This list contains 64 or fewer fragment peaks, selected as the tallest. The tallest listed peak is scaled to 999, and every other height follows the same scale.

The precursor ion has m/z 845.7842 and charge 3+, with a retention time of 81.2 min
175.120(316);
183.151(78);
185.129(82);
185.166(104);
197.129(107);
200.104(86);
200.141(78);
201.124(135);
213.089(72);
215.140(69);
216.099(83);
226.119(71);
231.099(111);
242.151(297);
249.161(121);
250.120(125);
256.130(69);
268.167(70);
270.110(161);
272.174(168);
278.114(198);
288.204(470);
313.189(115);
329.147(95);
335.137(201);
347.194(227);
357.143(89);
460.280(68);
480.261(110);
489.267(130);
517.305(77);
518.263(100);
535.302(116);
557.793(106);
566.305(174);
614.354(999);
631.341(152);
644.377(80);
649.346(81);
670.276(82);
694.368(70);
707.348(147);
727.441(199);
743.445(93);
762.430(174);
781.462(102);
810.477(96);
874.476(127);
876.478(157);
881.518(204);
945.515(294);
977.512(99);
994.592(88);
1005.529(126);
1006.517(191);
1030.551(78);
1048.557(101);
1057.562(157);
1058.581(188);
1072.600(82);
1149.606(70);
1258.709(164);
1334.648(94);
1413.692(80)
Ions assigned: 347.194 y3, 460.280 y4, 517.305 y5, 614.354 y6, 727.441 y7, 874.476 y8, 945.515 y9, 242.151 b2, 535.302 b5, 649.346 b6, 762.430 b7, 876.478 b8, 977.512 b9, 489.267 b9++, 1048.557 b10, 1149.606 b11, 810.477 y8-CH4SO, 881.518 y9-CH4SO, 631.341 b6-H2O, 480.261 b9-H2O++, 1030.551 b10-H2O, 566.305 b11-H2O++, 185.129 internal LA, 200.104 internal AQ, 213.089 internal TE-H2O, 216.099 internal NT, 231.099 internal TE, 268.167 internal LPG, 313.189 internal AQL, 329.147 internal EAQ
Shortlist:
  LQGHVNINTATEAQLAM(+15.99)LPGIGE(+14.02)K (85%)
Precursor mass error: +5.7 ppm
Explained intensity: 51%
Measured neutral mass: 2534.331 Da

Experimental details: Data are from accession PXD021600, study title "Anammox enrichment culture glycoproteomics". Organisms in this study: Candidatus Kuenenia stuttgartensis and Candidatus Brocadia sapporoensis. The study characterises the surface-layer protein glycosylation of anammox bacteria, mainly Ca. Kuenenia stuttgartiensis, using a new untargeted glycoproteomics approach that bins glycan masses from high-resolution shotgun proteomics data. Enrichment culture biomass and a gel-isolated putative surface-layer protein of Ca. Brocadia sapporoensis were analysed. Recorded for this sample: material: enrichment culture biomass. Protease used: trypsin. Precursors were fragmented using HCD; instrument: Q Exactive.